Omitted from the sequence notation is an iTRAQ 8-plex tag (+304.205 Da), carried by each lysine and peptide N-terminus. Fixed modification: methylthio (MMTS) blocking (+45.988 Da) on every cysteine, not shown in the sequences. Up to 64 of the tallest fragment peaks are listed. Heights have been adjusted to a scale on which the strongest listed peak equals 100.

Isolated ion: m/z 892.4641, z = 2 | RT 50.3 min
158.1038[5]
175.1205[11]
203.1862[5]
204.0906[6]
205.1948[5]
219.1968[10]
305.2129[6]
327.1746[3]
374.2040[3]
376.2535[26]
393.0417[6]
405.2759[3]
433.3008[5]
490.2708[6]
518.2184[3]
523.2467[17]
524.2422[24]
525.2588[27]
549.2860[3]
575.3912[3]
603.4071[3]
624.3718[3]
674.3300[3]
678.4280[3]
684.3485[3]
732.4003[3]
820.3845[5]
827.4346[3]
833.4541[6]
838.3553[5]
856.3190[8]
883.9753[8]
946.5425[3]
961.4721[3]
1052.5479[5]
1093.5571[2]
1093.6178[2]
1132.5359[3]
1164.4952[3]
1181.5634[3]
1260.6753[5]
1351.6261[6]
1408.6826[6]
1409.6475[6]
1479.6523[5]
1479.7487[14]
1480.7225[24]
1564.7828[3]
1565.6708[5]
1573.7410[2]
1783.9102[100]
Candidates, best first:
- AGGIETIANEFSDR - 0.99
Elemental formula: C69[13C]7H122N21[15N]O27
Calculated mass: 1782.9055 Da
Error: +4.6 ppm
Bonds covered: 7 of 13
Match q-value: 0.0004
Taxon: Homo sapiens
Peak assignments:
175.1205,y1
305.2129,whole tag
376.2535,b1
405.2759,a2
524.2422,y4
833.4541,b6
838.3553,y7
946.5425,b7
1164.4952,y10-NH3
1181.5634,y10
1260.6753,b10
1351.6261,y12
1408.6826,y13
1783.9102,parent

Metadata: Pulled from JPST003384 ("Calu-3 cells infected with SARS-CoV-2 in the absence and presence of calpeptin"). The biological source of the sample is Homo sapiens. Enzyme: trypsin. Spectra were acquired on TripleTOF 5600.